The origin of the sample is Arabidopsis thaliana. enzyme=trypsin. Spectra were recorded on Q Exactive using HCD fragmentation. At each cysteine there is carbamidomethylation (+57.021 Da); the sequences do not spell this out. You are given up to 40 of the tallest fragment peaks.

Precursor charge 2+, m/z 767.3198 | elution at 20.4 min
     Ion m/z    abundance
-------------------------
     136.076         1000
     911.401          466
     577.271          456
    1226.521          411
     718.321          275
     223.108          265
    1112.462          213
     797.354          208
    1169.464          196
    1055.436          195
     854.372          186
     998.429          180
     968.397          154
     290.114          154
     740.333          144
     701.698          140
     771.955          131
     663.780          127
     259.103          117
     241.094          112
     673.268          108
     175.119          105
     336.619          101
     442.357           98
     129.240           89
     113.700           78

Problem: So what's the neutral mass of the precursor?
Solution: With 1.00728 as the proton mass, (m/z − 1.00728) × 2 = 1532.625 Da.

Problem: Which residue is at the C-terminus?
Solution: R, arginine.

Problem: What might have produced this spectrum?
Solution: GSYGGGGSGGGYGGGSGSR
How sure: near certain, 99%

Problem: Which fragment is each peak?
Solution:
136.076  immonium Y
911.401  y(11)
577.271  y(7)
1226.521  y(16)
1112.462  y(14)
797.354  y(9)
1055.436  y(13)
854.372  y(10)
998.429  y(12)
290.114  b(3)-H2O
740.333  y(8)
259.103  int GGGS
175.119  y(1)

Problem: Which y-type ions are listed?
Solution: y1, y7, y8, y9, y10, y11, y12, y13, y14 and y16.

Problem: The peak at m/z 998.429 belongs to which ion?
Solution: m/z 998.429 is assigned as y(12), that is, the last 12 residues (SGGGYGGGSGSR), charge 1+.